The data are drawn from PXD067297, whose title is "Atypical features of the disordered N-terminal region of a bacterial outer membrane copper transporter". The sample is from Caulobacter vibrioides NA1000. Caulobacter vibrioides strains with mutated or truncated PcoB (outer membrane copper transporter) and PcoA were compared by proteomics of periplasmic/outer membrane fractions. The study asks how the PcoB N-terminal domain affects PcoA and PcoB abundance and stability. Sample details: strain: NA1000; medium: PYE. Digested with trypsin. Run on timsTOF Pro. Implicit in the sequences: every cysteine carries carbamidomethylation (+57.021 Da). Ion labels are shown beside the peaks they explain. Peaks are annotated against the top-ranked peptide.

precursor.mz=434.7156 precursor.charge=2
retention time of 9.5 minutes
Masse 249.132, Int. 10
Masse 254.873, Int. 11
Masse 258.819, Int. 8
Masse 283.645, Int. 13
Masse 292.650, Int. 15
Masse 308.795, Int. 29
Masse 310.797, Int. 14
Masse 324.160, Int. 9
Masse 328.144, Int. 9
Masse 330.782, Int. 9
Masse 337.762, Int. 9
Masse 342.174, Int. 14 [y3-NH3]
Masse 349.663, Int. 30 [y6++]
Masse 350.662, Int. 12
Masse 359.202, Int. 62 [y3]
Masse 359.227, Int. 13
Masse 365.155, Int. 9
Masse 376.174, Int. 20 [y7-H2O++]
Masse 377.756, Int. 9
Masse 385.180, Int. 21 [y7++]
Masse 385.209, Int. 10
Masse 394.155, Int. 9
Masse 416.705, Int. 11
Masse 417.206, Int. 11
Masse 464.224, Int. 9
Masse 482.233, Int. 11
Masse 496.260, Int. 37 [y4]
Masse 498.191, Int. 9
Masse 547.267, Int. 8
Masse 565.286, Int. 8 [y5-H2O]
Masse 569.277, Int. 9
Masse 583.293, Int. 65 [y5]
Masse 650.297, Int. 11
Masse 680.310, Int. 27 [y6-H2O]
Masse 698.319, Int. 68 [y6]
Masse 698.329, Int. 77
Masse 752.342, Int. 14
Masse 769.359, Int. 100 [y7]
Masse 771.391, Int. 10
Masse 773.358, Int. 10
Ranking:
1. VADSHSPR (confidence 0.99)
Formula: C35H57N13O13; Monoisotopic mass: 867.4199 Da; Precursor error: -3.7 ppm; Backbone bonds with an ion: 5 of 7; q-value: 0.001; Observed mass: 867.417 Da; Termini: one end was not made by the enzyme; Residues whose order the peaks leave open: S6-R8